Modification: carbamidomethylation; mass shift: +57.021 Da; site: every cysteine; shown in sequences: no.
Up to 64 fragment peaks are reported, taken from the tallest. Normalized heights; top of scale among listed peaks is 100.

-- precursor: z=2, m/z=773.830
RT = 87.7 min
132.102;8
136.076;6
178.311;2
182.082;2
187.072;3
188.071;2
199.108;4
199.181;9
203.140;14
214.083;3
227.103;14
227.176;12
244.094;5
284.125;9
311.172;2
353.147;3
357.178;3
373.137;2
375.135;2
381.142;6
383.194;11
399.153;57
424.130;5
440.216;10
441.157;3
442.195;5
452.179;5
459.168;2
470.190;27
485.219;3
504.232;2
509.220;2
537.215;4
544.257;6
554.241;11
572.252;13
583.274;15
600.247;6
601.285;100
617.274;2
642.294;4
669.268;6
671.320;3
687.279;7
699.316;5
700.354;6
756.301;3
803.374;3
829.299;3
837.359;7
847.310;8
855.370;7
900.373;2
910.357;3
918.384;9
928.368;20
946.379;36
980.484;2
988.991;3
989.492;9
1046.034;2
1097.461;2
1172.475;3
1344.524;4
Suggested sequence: SCGPGLDCVPEGDAL
Confidence: 99%
Monoisotopic mass: 1545.6439 Da
Intensity explained: 75%
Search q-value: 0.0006
Measured neutral mass: 1545.645 Da
Peaks accounted for: 132.102: y1; 203.140: y2; 504.232: y5; 601.285: y6; 700.354: y7; 459.168: b5; 572.252: b6; 687.279: b7; 847.310: b8; 946.379: b9; 1172.475: b11; 1344.524: b13; 357.178: y4-18; 583.274: y6-18; 441.157: b5-18; 554.241: b6-18; 669.268: b7-18; 829.299: b8-18; 928.368: b9-18; 544.257: a6; 918.384: a9; 187.072: internal EG; 199.108: internal PE-28; 227.103: internal PE; 244.094: internal GDA; 284.125: internal PEG; 373.137: internal EGDA; 375.135: internal DCV; 383.194: internal PGLD; 399.153: internal PEGD; 470.190: internal PEGDA; 642.294: internal PGLDCV

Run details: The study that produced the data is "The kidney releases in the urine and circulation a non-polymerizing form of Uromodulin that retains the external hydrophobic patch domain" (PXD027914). Taxon: Homo sapiens. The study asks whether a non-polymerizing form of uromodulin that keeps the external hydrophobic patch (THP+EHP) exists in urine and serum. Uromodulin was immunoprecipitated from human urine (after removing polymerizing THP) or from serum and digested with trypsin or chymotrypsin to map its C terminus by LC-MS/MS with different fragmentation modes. Conditions of this sample: method: Orbitrap Fusion Lumos, chymotrypsin digest, EThcD. The protease used was chymotrypsin. Fragmentation type: HCD.